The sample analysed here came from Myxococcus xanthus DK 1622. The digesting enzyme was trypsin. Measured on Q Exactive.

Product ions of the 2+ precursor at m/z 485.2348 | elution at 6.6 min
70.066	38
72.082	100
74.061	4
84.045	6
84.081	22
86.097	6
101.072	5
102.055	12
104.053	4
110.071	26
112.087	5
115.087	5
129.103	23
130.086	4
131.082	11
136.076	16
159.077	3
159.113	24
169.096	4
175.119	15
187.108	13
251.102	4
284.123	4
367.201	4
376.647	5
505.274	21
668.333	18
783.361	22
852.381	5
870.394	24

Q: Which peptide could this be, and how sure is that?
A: VSDYGTATR [near certain, 99%]

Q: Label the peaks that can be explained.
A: [(175.119, "y1"), (505.274, "y5"), (668.333, "y6"), (783.361, "y7"), (870.394, "y8"), (187.108, "b2"), (852.381, "y8-H2O"), (169.096, "b2-H2O"), (284.123, "b3-H2O"), (159.113, "a2"), (131.082, "int. GT-CO"), (159.077, "int. GT"), (72.082, "immonium V"), (74.061, "immonium T"), (112.087, "immonium R-NH3"), (136.076, "immonium Y")]

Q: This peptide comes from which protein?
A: Uncharacterized protein (MXAN_7212, Q1CW98), residues 132 to 140.

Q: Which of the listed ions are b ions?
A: b2.

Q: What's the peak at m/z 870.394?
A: The peak at m/z 870.394 is assigned to y8, which represents the last 8 residues (SDYGTATR), charge 1+.

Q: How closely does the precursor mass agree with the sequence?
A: The theoretical m/z is 485.2354, which gives an error of -1.3 ppm.